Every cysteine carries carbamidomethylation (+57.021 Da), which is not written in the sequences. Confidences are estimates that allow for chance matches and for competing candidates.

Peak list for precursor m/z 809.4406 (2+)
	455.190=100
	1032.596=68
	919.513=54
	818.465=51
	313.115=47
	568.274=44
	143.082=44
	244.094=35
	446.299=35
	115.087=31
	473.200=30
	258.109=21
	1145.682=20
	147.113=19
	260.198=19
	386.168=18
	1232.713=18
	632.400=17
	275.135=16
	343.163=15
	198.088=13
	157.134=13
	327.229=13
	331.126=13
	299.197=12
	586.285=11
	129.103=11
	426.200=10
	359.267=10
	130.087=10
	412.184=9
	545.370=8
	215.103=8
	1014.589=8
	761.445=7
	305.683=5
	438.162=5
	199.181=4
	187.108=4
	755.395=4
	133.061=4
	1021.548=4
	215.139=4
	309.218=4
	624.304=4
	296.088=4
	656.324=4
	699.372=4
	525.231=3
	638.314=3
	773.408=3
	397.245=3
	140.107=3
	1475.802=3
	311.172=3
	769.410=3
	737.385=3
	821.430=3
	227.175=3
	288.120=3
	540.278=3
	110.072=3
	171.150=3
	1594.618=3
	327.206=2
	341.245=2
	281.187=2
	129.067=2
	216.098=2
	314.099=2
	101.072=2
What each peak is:
- y1, 147.113
- y2, 260.198
- y3, 359.267
- y4, 446.299
- y5, 545.370
- y6, 632.400
- y7, 761.445
- y8, 818.465
- y9, 919.513
- y10, 1032.596
- y11, 1145.682
- y12, 1232.713
- y14, 1475.802
- b1, 143.082
- b2, 258.109
- b3, 386.168
- b4, 473.200
- b5, 586.285
- b6, 699.372
- y1-H2O, 129.103
- y1-NH3, 130.087
- y10-H2O, 1014.589
- b4-H2O, 455.190
- b5-H2O, 568.274
- a1, 115.087
- int(SV), 187.108
- int(QS-H2O), 198.088
- int(IL-CO), 199.181
- int(LT), 215.139
- int(QS), 216.098
- int(IL), 227.175
- int(DQ), 244.094
- int(TGE), 288.120
- int(DQS-H2O), 313.115
- int(DQS), 331.126
- immonium Q, 101.072
Hits:
#1 [+43.0058]-VDQSILTGESVSVIK [very likely, 90%]
Molecular formula: C69H120N18O26
Theoretical neutral mass: 1616.8621 Da
Share of listed intensity explained: 81%
Cleavages seen: 14 of 14
Neutral mass: 1616.867 Da
Stretches of unproven order: none

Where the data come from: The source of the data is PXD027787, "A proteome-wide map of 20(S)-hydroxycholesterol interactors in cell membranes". Species of origin: Mus musculus. Sample details: strain: NIH3T3; material: cell lysate; extract: biotinylated 20(S)-hydroxycholesterol probe pulldown. The proteins underwent trypsin digestion. Peptide fragmentation: HCD.